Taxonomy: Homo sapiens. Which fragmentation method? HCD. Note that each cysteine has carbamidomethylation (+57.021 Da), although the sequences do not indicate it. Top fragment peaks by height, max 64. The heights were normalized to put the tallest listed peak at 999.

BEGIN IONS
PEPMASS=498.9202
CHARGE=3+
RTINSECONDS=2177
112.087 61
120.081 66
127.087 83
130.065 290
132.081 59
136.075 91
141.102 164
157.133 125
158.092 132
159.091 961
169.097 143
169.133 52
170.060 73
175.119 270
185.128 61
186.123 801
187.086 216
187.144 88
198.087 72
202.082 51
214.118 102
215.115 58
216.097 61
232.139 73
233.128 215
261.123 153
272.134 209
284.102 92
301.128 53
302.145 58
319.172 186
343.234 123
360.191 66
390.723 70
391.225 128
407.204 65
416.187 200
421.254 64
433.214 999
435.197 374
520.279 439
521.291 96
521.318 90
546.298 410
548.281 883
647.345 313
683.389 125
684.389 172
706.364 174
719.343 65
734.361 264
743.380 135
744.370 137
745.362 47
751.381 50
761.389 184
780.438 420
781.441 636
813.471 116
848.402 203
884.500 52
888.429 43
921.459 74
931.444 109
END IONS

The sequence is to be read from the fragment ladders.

Charge 3+ and m/z 498.9202 put the neutral mass of the precursor at 1493.739 Da.

Here is the y series, read from the C-terminus and starting from water plus a proton (19.018):
y1 175.119: +156.101 = R
y2 232.139: +57.020 = G
y3 319.172: +87.033 = S
y4 433.214: +114.042 = N
y5 546.298: +113.084 = L/I
y6 647.345: +101.047 = T
y7 761.389: +114.044 = N
From the final y ion to the whole peptide (MH+): 733.36 = a gap, not read here

b-ion ladder, read starting at the N-terminus, from a single proton (1.007):
b2 272.134: +271.127 = a gap that fits D + R (order open)
b3 435.197: +163.063 = Y
b4 548.281: +113.084 = L/I
b5 734.361: +186.080 = W
b6 848.402: +114.041 = N

What the steps support is [271.127 Da]YLWNTLNSGR; they leave the rest open. Each L may be isoleucine.

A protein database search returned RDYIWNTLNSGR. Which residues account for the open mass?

271.127: RD, 271.128 by calculation
Calculated mass 1493.738 Da; observed 1493.739 Da.

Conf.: 0.99
Labelled peaks: {"175.119": "y1", "232.139": "y2", "319.172": "y3", "433.214": "y4", "546.298": "y5", "647.345": "y6", "761.389": "y7", "272.134": "b2", "435.197": "b3", "548.281": "b4", "734.361": "b5", "848.402": "b6", "158.092": "y1-NH3", "215.115": "y2-NH3", "302.145": "y3-NH3", "416.187": "y4-NH3", "743.380": "y7-H2O", "931.444": "b7-H2O", "407.204": "a3", "706.364": "a5", "198.087": "int(NT-H2O)", "202.082": "int(NS)", "216.097": "int(NT)", "301.128": "int(WN)", "112.087": "immonium R-NH3", "136.075": "immonium Y", "159.091": "immonium W"}